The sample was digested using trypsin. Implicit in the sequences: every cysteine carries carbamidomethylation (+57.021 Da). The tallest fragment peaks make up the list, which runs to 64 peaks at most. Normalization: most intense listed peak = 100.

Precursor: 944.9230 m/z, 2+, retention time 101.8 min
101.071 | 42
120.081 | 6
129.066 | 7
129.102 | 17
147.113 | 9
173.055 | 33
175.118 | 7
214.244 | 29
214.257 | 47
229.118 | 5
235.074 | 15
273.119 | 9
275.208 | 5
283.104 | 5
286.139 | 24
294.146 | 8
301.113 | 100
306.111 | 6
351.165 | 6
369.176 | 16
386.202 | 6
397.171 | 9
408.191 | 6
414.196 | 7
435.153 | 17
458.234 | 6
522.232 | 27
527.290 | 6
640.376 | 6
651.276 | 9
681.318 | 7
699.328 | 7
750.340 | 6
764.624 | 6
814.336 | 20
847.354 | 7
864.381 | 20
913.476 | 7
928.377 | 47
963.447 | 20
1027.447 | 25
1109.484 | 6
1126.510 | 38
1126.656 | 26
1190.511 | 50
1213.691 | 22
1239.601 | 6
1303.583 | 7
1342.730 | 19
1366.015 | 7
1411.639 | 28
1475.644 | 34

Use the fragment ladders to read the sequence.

With m/z 944.9230 and charge 2+, the precursor has a neutral mass of 1887.831 Da.

y ladder (C-terminus first), start = water + proton (19.018):
y1 147.113: +128.095 = K
y2 294.146: +147.033 = M(+15.99)
y3 408.191: +114.045 = N
y4 522.232: +114.041 = N
y5 651.276: +129.044 = E
y6 814.336: +163.060 = Y
y7 928.377: +114.041 = N
y8 1027.447: +99.070 = V
y9 1190.511: +163.064 = Y
y10 1303.583: +113.072 = L/I
y12 1475.644: +172.061 = a gap that fits D + G (order open)
Going from the last y ion to the whole peptide (MH+): 413.19 = a stretch of undetermined residues

From the N-terminus, the b series, with one proton (1.007) as its origin:
b2 173.055: +172.048 = a gap that fits D + G (order open)
b3 301.113: +128.058 = Q
b4 414.196: +113.083 = L/I
b? 699.328: +285.132 = a gap that fits E + R, or V + W (order open)

Putting the steps together: <gap 172.048>QL<gap 172.061>LYVNYENNM[+15.9949]K. This is not a full sequence. Read L as L or I.

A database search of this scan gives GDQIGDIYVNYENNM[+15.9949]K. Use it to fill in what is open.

GD accounts for the 172.048 gap (calc. 172.048).
GD accounts for the 172.061 gap (calc. 172.048).
Total: 1887.831 Da calculated, 1887.831 Da from the precursor.

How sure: very high
Peak labels:
- 301.11: b3
- 1190.51: y9
- 928.38: y7
- 101.07: immonium Q
- 1126.51: y9-CH4SO
- 1475.64: y12
- 173.06: b2
- 1411.64: y12-CH4SO
- 522.23: y4
- 1027.45: y8
- 286.14: int IGD
- 814.34: y6
- 864.38: y7-CH4SO
- 963.45: y8-CH4SO
- 129.10: y1-H2O
- 651.28: y5
- 397.17: b4-NH3
- 147.11: y1
- 273.12: a3
- 294.15: y2
- 414.20: b4
- 681.32: b7-H2O
- 1303.58: y10
- 699.33: b7
- 750.34: y6-CH4SO
- 408.19: y3
- 386.20: a4
- 1239.60: y10-CH4SO
- 458.23: y4-CH4SO
- 283.10: b3-H2O
- 229.12: int DI